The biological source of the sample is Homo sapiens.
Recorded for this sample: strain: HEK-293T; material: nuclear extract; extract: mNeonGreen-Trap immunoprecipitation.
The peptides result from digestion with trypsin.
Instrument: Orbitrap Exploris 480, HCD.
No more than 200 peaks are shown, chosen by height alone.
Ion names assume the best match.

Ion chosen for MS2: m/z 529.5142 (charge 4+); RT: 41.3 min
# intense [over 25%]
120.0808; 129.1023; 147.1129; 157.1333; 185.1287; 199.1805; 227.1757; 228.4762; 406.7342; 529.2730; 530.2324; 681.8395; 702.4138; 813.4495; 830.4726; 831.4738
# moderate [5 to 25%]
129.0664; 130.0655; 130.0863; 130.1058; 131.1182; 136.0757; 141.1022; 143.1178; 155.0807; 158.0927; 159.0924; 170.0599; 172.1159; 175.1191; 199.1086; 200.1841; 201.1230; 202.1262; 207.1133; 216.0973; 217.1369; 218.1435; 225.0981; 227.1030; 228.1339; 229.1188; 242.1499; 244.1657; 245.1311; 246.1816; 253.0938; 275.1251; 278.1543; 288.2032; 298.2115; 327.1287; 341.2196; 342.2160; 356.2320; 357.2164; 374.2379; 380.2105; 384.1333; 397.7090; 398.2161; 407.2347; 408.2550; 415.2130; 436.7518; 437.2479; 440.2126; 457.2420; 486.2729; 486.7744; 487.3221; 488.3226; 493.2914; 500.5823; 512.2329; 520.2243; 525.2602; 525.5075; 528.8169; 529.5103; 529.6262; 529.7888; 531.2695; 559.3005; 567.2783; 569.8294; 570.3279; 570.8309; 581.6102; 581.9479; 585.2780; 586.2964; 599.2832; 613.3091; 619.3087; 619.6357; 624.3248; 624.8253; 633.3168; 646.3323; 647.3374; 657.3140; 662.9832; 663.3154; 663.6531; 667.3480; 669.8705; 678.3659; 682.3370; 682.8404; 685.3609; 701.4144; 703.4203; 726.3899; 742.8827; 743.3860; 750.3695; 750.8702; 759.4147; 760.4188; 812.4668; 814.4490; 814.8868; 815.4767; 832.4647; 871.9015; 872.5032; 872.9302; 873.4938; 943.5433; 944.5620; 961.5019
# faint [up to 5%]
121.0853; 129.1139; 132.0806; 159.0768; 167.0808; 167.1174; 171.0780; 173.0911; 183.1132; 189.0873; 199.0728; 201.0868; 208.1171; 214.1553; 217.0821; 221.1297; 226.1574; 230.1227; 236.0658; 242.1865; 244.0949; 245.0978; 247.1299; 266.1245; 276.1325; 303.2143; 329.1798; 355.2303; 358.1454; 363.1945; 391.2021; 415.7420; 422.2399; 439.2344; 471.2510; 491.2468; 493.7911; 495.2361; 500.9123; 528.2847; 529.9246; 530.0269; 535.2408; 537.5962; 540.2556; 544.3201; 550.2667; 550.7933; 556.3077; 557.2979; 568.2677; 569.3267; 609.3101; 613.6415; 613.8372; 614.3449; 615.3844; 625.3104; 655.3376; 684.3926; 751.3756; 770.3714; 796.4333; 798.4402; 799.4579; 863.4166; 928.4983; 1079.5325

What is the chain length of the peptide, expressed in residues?
18 residues in total.

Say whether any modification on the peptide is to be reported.
Nope.

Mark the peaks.
120.0808: Imm-F | 121.0853: Imm-F iso1 | 129.1139: Imm-R | 158.0927: y1-NH3 | 175.1191: y1 | 486.2729: y9²⁺ | 486.7744: y9²⁺ iso1 | 500.5823: y13³⁺ | 500.9123: y13³⁺ iso1 | 525.2602: prec-NH3⁴⁺ | 525.5075: prec-NH3⁴⁺ iso1 | 529.5103: prec⁴⁺ | 544.3201: y5 | 550.7933: y10²⁺ | 581.6102: y15³⁺ | 581.9479: y15³⁺ iso1 | 599.2832: b5-NH3 | 619.3087: y16³⁺ | 624.3248: y11²⁺ | 624.8253: y11²⁺ iso1 | 662.9832: y17³⁺ | 663.3154: y17³⁺ iso1 | 663.6531: y17³⁺ iso2 | 681.8395: y12²⁺ | 682.3370: y12²⁺ iso1 | 682.8404: y12²⁺ iso2 | 750.3695: y13²⁺ | 750.8702: y13²⁺ iso1 | 751.3756: y13²⁺ iso2 | 814.8868: y14²⁺ | 871.9015: y15²⁺

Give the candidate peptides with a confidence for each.
KMLNEHDFEVRGDVVNGR
Match confidence: confident
Likely also present: ALLLSHQFK/2 at m/z 528.81, with 147.1129: y1 | 185.1287: b2 | 298.2115: b3 | 422.2399: y3 | 559.3005: y4 | 646.3323: y5 | 759.4147: y6